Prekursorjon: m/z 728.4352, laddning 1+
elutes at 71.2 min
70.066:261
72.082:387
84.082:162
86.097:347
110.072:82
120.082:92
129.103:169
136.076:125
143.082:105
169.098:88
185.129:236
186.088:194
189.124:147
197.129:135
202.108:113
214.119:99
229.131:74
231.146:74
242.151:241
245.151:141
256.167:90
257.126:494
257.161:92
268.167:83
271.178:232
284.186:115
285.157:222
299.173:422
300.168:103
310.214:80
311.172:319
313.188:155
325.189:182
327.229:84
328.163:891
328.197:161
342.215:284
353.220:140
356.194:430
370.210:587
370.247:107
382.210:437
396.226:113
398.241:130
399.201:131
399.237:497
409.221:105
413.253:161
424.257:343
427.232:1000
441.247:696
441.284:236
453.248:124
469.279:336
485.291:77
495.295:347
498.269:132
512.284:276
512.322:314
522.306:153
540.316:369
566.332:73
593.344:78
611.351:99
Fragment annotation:
* 189.124 = y2
* 143.082 = b2
* 242.151 = b3
* 299.173 = b4
* 356.194 = b5
* 427.232 = b6
* 540.316 = b7
* 611.351 = b8
* 409.221 = b6-18
* 522.306 = b7-18
* 593.344 = b8-18
* 271.178 = a4
* 328.197 = a5
* 399.237 = a6
* 512.322 = a7
* 186.088 = internal GGA
* 214.119 = internal VGG
* 256.167 = internal ALA
* 285.157 = internal AVGG
* 313.188 = internal GALA
* 72.082 = imm V
* 86.097 = imm L/I
Rank 1: AAVGGALAV (75%); alternatively LAGGVAAAV (15%); alternatively AAAAALAAV (5%)
Measured neutral mass: 727.428 Da

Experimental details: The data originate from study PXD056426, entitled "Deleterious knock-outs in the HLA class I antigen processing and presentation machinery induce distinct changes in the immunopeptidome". Derived from Homo sapiens. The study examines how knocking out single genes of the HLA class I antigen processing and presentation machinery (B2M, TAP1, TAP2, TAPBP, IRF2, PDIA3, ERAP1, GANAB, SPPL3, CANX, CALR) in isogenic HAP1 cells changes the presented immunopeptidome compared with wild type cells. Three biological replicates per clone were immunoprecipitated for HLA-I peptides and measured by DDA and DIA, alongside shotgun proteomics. Experimental condition: strain: HAP1; material: cultured cells; extract: HLA class I immunopeptides (W6/32 immunoprecipitation). Digestion protocol: none (no protease). Precursors were fragmented using HCD; instrument: Q Exactive HF.